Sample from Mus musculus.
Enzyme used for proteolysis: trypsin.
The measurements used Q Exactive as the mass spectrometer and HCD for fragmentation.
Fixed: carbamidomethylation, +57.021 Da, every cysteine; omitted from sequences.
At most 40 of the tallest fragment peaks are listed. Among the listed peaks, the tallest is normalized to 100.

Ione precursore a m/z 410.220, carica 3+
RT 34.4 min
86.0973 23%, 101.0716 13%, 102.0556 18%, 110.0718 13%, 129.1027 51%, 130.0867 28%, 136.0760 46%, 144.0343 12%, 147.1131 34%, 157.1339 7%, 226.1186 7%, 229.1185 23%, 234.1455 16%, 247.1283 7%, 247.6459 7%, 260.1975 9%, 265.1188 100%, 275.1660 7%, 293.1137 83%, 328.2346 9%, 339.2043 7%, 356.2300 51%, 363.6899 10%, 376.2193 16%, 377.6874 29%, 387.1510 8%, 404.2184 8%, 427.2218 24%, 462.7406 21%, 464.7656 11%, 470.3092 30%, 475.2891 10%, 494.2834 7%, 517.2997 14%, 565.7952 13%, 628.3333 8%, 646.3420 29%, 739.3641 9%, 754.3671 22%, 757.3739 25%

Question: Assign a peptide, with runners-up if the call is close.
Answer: HRISMEVAASK (99%)

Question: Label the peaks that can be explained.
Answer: 129.1027 (y1-H2O), 147.1131 (y1), 377.6874 (b6^2), 130.0867 (y1-NH3), 427.2218 (b7^2), 86.0973 (imm L/I), 754.3671 (b6), 462.7406 (b8^2), 102.0556 (imm E), 376.2193 (y4), 234.1455 (y2), 110.0718 (imm H), 475.2891 (y5), 404.2184 (precursor-H2O^3), 247.6459 (b4^2), 494.2834 (b4)

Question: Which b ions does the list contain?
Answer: b4, b6, b7 and b8.

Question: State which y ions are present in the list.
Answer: y1, y2, y4 and y5.

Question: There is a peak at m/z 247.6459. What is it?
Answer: m/z: 247.6459 | Ion: b4^2 | Description: the first 4 residues (HRIS), charge 2+